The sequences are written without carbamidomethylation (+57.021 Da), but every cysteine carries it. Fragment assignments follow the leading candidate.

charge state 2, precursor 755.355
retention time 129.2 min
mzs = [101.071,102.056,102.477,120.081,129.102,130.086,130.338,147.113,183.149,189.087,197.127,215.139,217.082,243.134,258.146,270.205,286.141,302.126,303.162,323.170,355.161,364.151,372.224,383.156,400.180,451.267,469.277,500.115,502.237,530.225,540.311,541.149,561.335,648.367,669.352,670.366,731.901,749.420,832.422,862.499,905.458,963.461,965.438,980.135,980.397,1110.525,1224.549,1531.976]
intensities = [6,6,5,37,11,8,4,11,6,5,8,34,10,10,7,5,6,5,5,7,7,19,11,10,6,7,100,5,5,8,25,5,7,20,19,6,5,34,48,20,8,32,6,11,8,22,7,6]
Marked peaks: immonium E (102.056), immonium F (120.081), y1-18 (129.102), y1-17 (130.086), y1 (147.113), a3 (258.146), b3 (286.141), internal-APPG (323.170), internal-YEA (364.151), y4 (372.224), b4-17 (383.156), b4 (400.180), y5 (469.277), b5-17 (530.225), y6 (540.311), y7 (669.352), y8 (832.422), y9 (963.461), y10 (1110.525), y11 (1224.549)
Best match: N(+0.98)GLNFMYEAPPGAK (confidence 99%)
Modified residues: deamidation on N1; Theoretical neutral mass: 1508.6970 Da; Bonds covered: 9 of 13; From protein: Corepressor interacting with RBPJ 1 (CIR1, Q86X95); Protein positions: 66-79; Taxon: Homo sapiens; Order not shown by the fragments: N1-L3, P11-A13

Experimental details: The sample derives from Homo sapiens. Sample details: method: Q Exactive, LC-MS/MS. Proteins were subjected to digestion with trypsin. For these spectra the fragmentation method was HCD.